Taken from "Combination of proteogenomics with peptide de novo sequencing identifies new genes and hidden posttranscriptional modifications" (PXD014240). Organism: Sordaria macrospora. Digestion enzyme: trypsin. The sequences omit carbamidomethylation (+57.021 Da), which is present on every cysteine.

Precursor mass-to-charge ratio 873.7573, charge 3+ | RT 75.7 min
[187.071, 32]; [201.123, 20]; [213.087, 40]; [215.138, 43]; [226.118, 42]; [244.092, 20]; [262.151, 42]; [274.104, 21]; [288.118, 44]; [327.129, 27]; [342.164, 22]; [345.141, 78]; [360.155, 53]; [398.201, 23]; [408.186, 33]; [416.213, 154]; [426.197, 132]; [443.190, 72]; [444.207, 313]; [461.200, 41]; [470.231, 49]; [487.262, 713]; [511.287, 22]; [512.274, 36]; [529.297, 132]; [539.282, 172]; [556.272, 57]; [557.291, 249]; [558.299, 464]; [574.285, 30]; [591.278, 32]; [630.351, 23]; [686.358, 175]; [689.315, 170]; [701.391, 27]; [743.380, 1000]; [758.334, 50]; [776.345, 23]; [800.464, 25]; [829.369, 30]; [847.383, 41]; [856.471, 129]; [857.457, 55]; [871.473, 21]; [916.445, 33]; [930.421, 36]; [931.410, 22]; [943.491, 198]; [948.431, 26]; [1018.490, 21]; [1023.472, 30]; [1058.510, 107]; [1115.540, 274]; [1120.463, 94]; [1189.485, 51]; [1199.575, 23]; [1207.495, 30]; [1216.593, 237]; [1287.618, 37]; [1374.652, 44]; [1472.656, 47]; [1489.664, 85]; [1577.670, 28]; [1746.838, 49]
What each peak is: 743.380 [y7], 487.262 [y4], 558.299 [y5], 444.207 [b5], 1115.540 [y11], 557.291 [b6], 1216.593 [y12], 943.491 [y9], 686.358 [y6], 539.282 [b6-H2O], 689.315 [internal-PDFTID], 416.213 [a5], 529.297 [a6], 426.197 [b5-H2O], 856.471 [y8], 1058.510 [y10], 1489.664 [y15], 345.141 [b4], 360.155 [internal-PDF], 470.231 [y4-NH3], 1472.656 [y15-NH3], 288.118 [b3], 1374.652 [y14], 215.138 [internal-TI], 226.118 [internal-PQ], 262.151 [y2], 461.200 [internal-PDFT], 213.087 [internal-PD], 1287.618 [y13], 916.445 [b9], 187.071 [internal-GE], 574.285 [internal-PDFTI], 1023.472 [y20-NH3++], 327.129 [b4-H2O], 1199.575 [y12-NH3], 274.104 [internal-DSA], 244.092 [internal-GEG], 201.123 [internal-SL]
Peptide: TGEGVIPDFTIDSATGDSLGQAPQSR
Confidence: 0.99
Other candidates: none close
Formula: C110H175N31O43
Theoretical neutral mass: 2618.2460 Da
Error: +1.6 ppm
Protein: TATA-binding protein interacting (TIP20) domain-containing protein (SMACR_07972, A0A8S8ZMD9)
Organism: Sordaria macrospora
Neutral mass: 2618.250 Da